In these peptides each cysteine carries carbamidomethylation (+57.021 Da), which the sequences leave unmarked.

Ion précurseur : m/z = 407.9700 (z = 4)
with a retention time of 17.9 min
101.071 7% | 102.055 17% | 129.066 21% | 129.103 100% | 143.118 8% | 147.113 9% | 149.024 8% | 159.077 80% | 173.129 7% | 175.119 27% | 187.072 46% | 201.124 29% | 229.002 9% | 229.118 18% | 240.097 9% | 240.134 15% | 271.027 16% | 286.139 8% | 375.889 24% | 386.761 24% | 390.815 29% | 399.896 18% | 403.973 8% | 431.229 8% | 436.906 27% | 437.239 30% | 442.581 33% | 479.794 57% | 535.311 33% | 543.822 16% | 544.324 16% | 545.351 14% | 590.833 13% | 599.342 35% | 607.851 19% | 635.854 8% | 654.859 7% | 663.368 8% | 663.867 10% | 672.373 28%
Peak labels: y1 = 175.119; y4 = 545.351; y6^2 = 386.761; y8^2 = 479.794; y9^2 = 543.822; y10^2 = 607.851; y11^2 = 672.373; b2 = 187.072; b3 = 286.139; y9-NH3^2 = 535.311; y10-NH3^2 = 599.342; y11-H2O^2 = 663.368; a2 = 159.077; internal-VE-CO = 201.124; internal-VE = 229.118; imm Q = 101.071; imm E = 102.055; y9^2 isotope = 544.324; y11-H2O^2 isotope = 663.867
First choice: DAVEQQGEVKKNKR, probable
Calculated mass: 1627.8642 Da
Precursor error: -8.1 ppm
Matched intensity: 55%
From protein: Cell growth-regulating nucleolar protein (LYAR, Q9NX58)
Species: Homo sapiens
Neutral mass: 1627.851 Da

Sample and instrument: The sample was prepared from Homo sapiens. Recorded for this sample: strain: K562; material: nuclear fraction; extract: total protein; method: nanoLC-MS/MS Q Exactive Plus, data-dependent. The proteins underwent trypsin digestion. The technique used to fragment the peptides was HCD.